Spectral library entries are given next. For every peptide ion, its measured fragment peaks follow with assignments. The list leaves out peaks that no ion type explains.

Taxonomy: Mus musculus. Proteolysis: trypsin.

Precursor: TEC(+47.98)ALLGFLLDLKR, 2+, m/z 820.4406
120.081:12 (F immonium)
175.119:24 (y1)
185.128:3 (int AL)
199.180:5 (int LL-CO)
203.102:6 (a2)
227.175:4 (int LL)
231.098:12 (b2)
303.214:9 (y2)
318.181:6 (int LGF)
336.121:8 (int C(+47.98)AL)
382.091:23 (b3)
416.298:22 (y3)
425.133:15 (a4)
431.265:3 (int LLGF)
453.128:70 (b4)
481.297:7 (y8++)
531.324:24 (y4)
537.839:15 (y9++)
548.201:4 (b5-H2O)
566.214:14 (b5)
594.382:10 (y10++)
594.880:12 (y10++ M+1)
629.896:6 (y11++)
630.400:8 (y11++ M+1)
644.408:23 (y5)
757.493:29 (y6)
904.565:14 (y7)
961.582:100 (y8)
1074.665:46 (y9)
1187.746:11 (y10)
Assignment confidence: 90%

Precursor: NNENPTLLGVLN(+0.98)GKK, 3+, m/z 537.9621
129.102:92 (y1-H2O)
130.086:16 (y1-NH3)
147.113:25 (y1)
212.066:21 (b2-NH3)
229.092:24 (b2)
332.228:40 (y3)
358.135:15 (b3)
447.256:80 (y4)
560.339:62 (y5)
570.851:19 (y11++)
716.431:100 (y7)
829.518:55 (y8)
942.596:23 (y9)
Assignment confidence: 99%

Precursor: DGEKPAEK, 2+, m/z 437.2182
102.055:18 (E immonium)
129.102:100 (y1-H2O)
130.086:25 (y1-NH3)
141.101:4 (int PA-CO)
145.060:5 (a2)
147.113:30 (y1)
169.096:4 (int PA)
173.056:8 (b2)
258.144:8 (y2-H2O)
276.154:7 (y2)
286.671:3 (y5++)
298.139:12 (int PAE)
302.096:4 (b3)
370.702:4 (y7-H2O++)
379.705:36 (y7++)
426.235:8 (y4-H2O)
428.215:6 (parent-H2O++)
428.708:8 (parent-NH3++)
430.195:4 (b4)
444.245:38 (y4)
554.325:4 (y5-H2O)
572.341:15 (y5)
598.284:7 (b6)
701.387:3 (y6)
727.324:8 (b7)
Assignment confidence: 99%